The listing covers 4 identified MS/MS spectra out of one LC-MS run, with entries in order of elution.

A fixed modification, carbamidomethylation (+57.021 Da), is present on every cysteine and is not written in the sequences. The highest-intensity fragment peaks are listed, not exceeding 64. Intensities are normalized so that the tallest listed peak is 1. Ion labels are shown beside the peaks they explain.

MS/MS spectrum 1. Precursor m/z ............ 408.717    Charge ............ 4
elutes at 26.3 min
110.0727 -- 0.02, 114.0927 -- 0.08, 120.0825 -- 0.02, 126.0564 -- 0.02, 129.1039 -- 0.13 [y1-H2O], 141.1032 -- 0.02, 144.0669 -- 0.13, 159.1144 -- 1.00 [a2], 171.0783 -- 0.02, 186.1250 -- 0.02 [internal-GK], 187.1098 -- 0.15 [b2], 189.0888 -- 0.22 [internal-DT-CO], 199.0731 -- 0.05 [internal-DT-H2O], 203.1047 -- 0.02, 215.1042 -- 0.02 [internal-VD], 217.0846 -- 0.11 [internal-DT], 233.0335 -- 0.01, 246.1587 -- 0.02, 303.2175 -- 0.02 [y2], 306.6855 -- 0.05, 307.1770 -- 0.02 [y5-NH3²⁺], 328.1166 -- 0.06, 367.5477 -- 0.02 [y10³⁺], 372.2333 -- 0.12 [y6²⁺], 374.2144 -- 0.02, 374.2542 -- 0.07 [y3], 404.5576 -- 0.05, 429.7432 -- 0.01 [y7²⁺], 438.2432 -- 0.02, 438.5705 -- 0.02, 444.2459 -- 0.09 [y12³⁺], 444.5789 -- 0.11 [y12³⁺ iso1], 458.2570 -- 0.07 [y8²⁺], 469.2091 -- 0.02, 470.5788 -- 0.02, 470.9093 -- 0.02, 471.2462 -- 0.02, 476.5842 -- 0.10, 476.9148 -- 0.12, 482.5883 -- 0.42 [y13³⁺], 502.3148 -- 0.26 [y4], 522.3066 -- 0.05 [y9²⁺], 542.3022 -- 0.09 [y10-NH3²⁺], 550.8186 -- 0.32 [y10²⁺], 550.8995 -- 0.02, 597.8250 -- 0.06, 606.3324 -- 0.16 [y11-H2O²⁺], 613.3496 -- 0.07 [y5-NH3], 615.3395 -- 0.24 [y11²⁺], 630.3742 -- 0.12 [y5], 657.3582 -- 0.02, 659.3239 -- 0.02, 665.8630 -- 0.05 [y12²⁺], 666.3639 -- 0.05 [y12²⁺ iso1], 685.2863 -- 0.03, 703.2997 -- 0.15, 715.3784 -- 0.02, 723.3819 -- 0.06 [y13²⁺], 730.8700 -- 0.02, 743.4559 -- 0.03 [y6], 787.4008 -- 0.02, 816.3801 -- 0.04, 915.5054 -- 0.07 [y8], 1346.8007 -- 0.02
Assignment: SVDTEGKGDIQQARK (0.99)
Elemental formula: C66H114N22O26; Bond coverage: 12 of 14; Protein match: BAG family molecular chaperone regulator 5 (BAG5, Q9UL15); Organism: Homo sapiens

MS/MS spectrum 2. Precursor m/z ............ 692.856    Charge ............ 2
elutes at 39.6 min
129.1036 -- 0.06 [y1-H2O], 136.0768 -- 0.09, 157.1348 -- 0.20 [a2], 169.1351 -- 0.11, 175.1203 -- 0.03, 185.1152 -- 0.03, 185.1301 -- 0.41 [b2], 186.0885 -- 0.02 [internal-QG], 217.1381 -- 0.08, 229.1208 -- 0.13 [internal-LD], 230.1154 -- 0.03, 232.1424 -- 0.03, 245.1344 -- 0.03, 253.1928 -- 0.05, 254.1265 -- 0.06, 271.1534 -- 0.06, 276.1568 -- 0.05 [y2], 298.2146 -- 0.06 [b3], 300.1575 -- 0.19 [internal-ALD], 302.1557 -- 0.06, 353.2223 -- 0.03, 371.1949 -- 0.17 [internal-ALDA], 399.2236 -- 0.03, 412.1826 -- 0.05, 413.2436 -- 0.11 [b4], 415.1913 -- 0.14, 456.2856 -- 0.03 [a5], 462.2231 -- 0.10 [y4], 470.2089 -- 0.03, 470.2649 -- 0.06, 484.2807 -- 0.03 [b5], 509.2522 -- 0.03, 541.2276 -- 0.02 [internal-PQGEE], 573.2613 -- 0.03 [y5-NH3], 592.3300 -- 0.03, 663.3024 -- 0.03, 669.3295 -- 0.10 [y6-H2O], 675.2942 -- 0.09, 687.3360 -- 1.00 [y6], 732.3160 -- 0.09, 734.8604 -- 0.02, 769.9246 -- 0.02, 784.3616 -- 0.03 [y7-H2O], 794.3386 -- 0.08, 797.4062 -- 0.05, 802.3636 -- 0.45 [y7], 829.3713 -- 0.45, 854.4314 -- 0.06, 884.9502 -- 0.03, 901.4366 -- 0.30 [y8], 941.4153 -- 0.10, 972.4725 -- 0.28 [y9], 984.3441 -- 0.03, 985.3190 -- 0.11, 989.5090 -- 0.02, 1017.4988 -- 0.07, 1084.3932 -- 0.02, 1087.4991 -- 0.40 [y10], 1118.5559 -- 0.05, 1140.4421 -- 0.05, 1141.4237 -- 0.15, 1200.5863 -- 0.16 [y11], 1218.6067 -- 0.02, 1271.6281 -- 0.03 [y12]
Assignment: LALDAVDPQGEEK (0.99)
Elemental formula: C59H97N15O23; Bond coverage: 9 of 12; Protein match: BAG family molecular chaperone regulator 5 (BAG5, Q9UL15); Organism: Homo sapiens

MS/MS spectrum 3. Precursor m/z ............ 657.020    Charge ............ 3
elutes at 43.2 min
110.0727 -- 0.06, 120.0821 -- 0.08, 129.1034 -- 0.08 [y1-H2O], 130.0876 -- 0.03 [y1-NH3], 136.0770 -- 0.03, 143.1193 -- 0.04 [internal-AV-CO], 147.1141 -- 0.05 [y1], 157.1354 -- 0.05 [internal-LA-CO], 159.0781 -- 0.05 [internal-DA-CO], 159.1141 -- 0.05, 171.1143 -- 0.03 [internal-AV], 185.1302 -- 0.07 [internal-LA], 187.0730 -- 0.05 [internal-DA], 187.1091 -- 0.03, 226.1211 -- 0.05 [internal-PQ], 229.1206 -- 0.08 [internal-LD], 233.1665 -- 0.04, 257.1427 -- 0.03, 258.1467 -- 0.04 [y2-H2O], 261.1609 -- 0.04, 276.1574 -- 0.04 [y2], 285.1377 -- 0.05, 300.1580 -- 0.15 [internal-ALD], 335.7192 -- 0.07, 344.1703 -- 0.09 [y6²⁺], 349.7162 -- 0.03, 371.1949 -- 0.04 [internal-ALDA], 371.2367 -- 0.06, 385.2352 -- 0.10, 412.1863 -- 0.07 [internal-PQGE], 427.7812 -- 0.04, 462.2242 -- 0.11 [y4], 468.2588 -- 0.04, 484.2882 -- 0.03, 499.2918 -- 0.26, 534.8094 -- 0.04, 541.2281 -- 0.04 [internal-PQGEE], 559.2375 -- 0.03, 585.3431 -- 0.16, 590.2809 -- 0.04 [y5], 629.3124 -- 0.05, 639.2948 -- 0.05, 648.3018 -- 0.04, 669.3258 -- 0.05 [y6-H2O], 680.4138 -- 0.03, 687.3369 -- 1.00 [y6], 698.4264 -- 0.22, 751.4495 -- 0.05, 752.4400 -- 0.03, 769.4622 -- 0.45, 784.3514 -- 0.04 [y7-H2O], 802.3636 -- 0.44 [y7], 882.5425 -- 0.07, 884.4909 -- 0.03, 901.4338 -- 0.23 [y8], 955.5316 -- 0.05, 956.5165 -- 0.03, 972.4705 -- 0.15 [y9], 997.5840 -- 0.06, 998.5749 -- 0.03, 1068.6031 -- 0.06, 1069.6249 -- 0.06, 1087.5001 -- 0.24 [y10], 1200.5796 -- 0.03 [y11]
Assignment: LTKQ(deam)LLALDAVDPQGEEK (0.85) / LTKQLLALDAVDPQGEEK at M+1 (0.05)
A deamidated peptide is hard to tell from a heavier isotope of the unmodified one.
Elemental formula: C86H145N21O31; Bond coverage: 10 of 17; Protein match: BAG family molecular chaperone regulator 5 (BAG5, Q9UL15); Organism: Homo sapiens

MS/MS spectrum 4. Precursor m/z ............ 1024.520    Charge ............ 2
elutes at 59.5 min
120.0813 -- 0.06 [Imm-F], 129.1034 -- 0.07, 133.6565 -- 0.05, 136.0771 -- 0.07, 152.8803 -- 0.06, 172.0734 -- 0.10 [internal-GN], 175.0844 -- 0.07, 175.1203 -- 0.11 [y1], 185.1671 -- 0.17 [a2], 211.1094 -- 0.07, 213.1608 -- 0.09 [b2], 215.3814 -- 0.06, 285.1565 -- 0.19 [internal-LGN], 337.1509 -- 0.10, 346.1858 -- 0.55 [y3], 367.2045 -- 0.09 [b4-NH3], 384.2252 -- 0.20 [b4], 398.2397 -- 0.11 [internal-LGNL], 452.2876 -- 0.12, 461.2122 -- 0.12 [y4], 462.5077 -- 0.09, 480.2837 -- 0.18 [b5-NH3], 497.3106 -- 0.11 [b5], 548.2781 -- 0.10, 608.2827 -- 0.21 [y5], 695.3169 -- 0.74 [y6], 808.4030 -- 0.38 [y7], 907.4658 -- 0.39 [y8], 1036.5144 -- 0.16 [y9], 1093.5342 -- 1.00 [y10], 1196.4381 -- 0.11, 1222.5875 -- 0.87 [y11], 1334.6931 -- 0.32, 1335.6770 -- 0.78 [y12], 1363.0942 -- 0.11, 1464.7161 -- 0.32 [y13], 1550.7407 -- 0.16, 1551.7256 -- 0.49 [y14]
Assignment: VLGNLSEIQ(deam)GEVLSFDGNR (0.99)
Elemental formula: C88H142N24O32; Bond coverage: 15 of 18; Protein match: BAG family molecular chaperone regulator 5 (BAG5, Q9UL15); Organism: Homo sapiens

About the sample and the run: Species sampled: Homo sapiens. Fragmentation: HCD.